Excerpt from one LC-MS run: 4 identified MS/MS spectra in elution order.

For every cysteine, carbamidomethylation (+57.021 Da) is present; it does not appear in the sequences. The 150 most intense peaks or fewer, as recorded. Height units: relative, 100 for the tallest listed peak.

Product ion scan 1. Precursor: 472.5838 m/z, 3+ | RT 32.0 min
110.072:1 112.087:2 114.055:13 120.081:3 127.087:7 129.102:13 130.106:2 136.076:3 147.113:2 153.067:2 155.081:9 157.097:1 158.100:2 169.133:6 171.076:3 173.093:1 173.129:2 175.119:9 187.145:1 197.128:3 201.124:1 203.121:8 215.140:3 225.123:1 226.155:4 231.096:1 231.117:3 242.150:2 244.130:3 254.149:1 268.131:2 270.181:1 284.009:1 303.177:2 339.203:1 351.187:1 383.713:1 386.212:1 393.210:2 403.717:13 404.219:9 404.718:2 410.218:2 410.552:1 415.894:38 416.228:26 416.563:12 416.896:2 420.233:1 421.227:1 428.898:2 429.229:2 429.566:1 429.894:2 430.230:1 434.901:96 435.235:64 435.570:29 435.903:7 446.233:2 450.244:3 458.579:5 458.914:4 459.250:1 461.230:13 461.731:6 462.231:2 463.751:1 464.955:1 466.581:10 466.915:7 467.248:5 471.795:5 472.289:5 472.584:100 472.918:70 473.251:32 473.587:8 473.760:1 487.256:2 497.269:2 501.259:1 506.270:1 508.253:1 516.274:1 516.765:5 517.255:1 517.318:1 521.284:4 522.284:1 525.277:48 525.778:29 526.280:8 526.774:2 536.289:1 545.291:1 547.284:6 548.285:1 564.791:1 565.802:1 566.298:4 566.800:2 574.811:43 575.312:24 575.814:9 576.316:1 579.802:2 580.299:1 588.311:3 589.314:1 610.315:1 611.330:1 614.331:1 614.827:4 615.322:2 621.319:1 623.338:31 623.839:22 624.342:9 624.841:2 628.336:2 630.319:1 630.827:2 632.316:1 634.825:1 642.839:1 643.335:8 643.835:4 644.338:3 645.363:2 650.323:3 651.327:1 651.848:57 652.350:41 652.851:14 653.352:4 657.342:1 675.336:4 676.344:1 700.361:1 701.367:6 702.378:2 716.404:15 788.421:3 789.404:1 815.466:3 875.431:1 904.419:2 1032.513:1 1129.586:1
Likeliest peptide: [Acetyl]-AGPVKDREAFQR
Certainty: 99%
Assigned peaks: 112.087 = R-NH3 immonium, 114.055 = b1, 120.081 = F immonium, 127.087 = internal GP-CO, 153.067 = b2-H2O, 155.081 = internal GP, 169.133 = internal PV-CO, 171.076 = b2, 175.119 = y1, 197.128 = internal PV, 244.130 = internal KD, 254.149 = internal GPV, 268.131 = b3, 303.177 = y2, 383.713 = b7++, 403.717 = y6++, 404.219 = y6++ isotope, 404.718 = y6++ 2nd isotope, 415.894 = y10+++, 416.228 = y10+++ isotope, 416.563 = y10+++ 2nd isotope, 416.896 = y10+++ 3rd isotope, 434.901 = y11+++, 435.235 = y11+++ isotope, 435.570 = y11+++ 2nd isotope, 435.903 = y11+++ 3rd isotope, 450.244 = y3, 461.230 = y7++, 461.731 = y7++ isotope, 462.231 = y7++ 2nd isotope, 466.581 = precursor-H2O+++, 466.915 = precursor-H2O+++ isotope, 467.248 = precursor-H2O+++ 2nd isotope, 472.584 = precursor+++, 472.918 = precursor+++ isotope, 473.251 = precursor+++ 2nd isotope, 473.587 = precursor+++ 3rd isotope, 516.274 = y8-H2O++, 516.765 = y8-NH3++, 521.284 = y4, 522.284 = y4 isotope, 525.277 = y8++, 525.778 = y8++ isotope, 526.280 = y8++ 2nd isotope, 565.802 = y9-H2O++, 566.298 = y9-NH3++, 566.800 = y9-NH3++ isotope, 574.811 = y9++, 575.312 = y9++ isotope, 575.814 = y9++ 2nd isotope, 576.316 = y9++ 3rd isotope, 610.315 = b6, 614.331 = y10-H2O++, 614.827 = y10-NH3++, 621.319 = b11++, 623.338 = y10++, 623.839 = y10++ isotope, 624.342 = y10++ 2nd isotope, 624.841 = y10++ 3rd isotope, 632.316 = y5-H2O, 642.839 = y11-H2O++, 643.335 = y11-NH3++, 643.835 = y11-NH3++ isotope, 644.338 = y11-NH3++ 2nd isotope, 650.323 = y5, 651.327 = y5 isotope, 651.848 = y11++, 652.350 = y11++ isotope, 652.851 = y11++ 2nd isotope, 653.352 = y11++ 3rd isotope, 788.421 = y6-H2O, 789.404 = y6-NH3, 904.419 = y7-NH3, 1032.513 = y8-NH3

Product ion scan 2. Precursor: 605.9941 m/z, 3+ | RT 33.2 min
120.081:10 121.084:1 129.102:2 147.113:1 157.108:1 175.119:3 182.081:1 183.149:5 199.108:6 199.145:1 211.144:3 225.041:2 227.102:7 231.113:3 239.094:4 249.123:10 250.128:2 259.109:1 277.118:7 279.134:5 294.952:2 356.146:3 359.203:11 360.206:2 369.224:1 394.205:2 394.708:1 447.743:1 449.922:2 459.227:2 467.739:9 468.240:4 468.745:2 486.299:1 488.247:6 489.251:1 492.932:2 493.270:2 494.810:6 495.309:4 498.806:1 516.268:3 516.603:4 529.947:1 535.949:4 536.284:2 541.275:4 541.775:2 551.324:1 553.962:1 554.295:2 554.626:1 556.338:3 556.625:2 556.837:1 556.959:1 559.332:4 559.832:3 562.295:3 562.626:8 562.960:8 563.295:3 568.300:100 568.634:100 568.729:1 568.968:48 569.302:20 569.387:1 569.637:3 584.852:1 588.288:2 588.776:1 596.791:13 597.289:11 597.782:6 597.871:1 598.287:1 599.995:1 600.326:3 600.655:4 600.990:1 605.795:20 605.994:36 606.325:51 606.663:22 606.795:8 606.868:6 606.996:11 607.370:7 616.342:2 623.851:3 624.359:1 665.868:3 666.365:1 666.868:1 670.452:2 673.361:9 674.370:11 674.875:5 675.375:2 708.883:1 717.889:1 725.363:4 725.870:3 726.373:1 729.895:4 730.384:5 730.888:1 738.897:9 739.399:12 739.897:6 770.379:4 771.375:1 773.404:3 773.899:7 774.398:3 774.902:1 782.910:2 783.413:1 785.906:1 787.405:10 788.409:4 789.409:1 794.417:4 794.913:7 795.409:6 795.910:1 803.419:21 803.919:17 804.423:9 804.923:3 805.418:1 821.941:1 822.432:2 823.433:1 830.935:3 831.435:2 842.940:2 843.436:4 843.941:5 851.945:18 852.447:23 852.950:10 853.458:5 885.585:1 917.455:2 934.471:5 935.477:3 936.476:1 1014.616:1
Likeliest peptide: IPEETEEPIRPRPPR
Certainty: 99%
Assigned peaks: 157.108 = y1-H2O, 175.119 = y1, 183.149 = a2, 211.144 = b2, 356.146 = internal PEE, 369.224 = y3, 486.299 = y8-NH3++, 492.932 = y12+++, 493.270 = y12+++ isotope, 494.810 = y8++, 495.309 = y8++ isotope, 535.949 = y13+++, 536.284 = y13+++ isotope, 559.332 = y9++, 559.832 = y9++ isotope, 568.300 = y14+++, 568.634 = y14+++ isotope, 568.968 = y14+++ 2nd isotope, 569.302 = y14+++ 3rd isotope, 599.995 = precursor-H2O+++, 605.994 = precursor+++, 606.325 = precursor+++ isotope, 606.663 = precursor+++ 2nd isotope, 606.996 = precursor+++ 3rd isotope, 623.851 = y10++, 624.359 = y10++ isotope, 665.868 = y11-NH3++, 666.365 = y11-NH3++ isotope, 666.868 = y11-NH3++ 2nd isotope, 674.370 = y11++, 674.875 = y11++ isotope, 675.375 = y11++ 2nd isotope, 729.895 = y12-H2O++, 730.384 = y12-NH3++, 730.888 = y12-NH3++ isotope, 738.897 = y12++, 739.399 = y12++ isotope, 739.897 = y12++ 2nd isotope, 794.417 = y13-H2O++, 794.913 = y13-NH3++, 795.409 = y13-NH3++ isotope, 795.910 = y13-NH3++ 2nd isotope, 803.419 = y13++, 803.919 = y13++ isotope, 804.423 = y13++ 2nd isotope, 804.923 = y13++ 3rd isotope, 842.940 = y14-H2O++, 843.436 = y14-NH3++, 843.941 = y14-NH3++ isotope, 851.945 = y14++, 852.447 = y14++ isotope, 852.950 = y14++ 2nd isotope, 853.458 = y14++ 3rd isotope

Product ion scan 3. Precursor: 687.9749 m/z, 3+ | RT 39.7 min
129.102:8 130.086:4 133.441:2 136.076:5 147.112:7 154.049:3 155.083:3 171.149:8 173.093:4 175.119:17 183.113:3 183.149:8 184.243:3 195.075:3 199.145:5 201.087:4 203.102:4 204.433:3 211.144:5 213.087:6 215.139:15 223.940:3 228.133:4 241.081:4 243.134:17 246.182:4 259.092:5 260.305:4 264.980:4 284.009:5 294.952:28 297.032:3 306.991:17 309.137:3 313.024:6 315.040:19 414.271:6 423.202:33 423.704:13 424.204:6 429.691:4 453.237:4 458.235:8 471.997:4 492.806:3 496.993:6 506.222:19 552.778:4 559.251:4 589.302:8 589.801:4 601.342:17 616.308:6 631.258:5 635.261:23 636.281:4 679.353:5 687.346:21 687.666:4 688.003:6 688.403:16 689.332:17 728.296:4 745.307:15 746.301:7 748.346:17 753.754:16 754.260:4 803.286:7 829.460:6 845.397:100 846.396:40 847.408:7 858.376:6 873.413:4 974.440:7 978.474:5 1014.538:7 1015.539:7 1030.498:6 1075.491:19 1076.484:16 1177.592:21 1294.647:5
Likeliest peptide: IEDSGENLETEPLESQ[Deamidated]DR
Certainty: 99%
Assigned peaks: 175.119 = y1, 183.149 = internal PL-CO, 211.144 = internal PL, 215.139 = a2, 228.133 = internal NL, 243.134 = b2, 423.202 = y7++, 423.704 = y7++ isotope, 424.204 = y7++ 2nd isotope, 506.222 = y4, 631.258 = b6, 635.261 = y5, 745.307 = b7, 748.346 = y6, 845.397 = y7, 846.396 = y7 isotope, 858.376 = b8, 974.440 = y8, 1075.491 = y9

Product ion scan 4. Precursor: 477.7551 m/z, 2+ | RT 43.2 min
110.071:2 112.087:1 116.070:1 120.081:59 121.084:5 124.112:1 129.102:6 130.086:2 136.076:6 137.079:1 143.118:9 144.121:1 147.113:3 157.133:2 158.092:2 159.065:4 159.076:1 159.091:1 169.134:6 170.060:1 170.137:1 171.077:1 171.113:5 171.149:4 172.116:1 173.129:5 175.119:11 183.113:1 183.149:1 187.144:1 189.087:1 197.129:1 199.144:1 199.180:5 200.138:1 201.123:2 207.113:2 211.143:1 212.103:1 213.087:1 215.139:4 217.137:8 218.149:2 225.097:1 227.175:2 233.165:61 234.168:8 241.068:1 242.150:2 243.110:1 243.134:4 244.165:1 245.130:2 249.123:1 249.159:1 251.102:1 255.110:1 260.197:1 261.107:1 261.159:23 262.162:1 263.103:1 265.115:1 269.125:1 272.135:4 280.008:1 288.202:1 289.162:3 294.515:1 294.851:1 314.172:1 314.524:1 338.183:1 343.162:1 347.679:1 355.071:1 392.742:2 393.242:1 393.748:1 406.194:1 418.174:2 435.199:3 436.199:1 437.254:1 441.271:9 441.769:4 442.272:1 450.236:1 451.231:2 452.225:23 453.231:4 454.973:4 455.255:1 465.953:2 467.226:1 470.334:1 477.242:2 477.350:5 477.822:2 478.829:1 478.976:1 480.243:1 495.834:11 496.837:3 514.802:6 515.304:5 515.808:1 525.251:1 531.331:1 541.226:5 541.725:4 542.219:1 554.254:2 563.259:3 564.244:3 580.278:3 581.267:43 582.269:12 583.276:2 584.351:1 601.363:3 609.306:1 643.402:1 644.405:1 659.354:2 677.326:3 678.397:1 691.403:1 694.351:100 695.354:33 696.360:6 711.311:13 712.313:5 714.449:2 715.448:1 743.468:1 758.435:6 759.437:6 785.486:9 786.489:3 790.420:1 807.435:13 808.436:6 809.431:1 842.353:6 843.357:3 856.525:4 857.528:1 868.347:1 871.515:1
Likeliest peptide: FLIQ[Deamidated]YNR
Certainty: 99%
Assigned peaks: 112.087 = R-NH3 immonium, 120.081 = F immonium, 121.084 = F immonium isotope, 136.076 = Y immonium, 137.079 = Y immonium isotope, 158.092 = y1-NH3, 175.119 = y1, 199.180 = internal LI-CO, 215.139 = internal IQ[Deamidated]-CO, 227.175 = internal LI, 233.165 = a2, 234.168 = a2 isotope, 243.134 = internal IQ[Deamidated], 261.159 = b2, 262.162 = b2 isotope, 272.135 = y2-NH3, 289.162 = y2, 347.679 = y5++, 406.194 = internal IQ[Deamidated]Y, 435.199 = y3-NH3, 436.199 = y3-NH3 isotope, 452.225 = y3, 453.231 = y3 isotope, 563.259 = y4-H2O, 564.244 = y4-NH3, 581.267 = y4, 582.269 = y4 isotope, 583.276 = y4 2nd isotope, 677.326 = y5-NH3, 694.351 = y5, 695.354 = y5 isotope, 696.360 = y5 2nd isotope, 807.435 = y6, 808.436 = y6 isotope

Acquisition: Sample from Homo sapiens. Cleaved with trypsin. Fragmentation was carried out by HCD.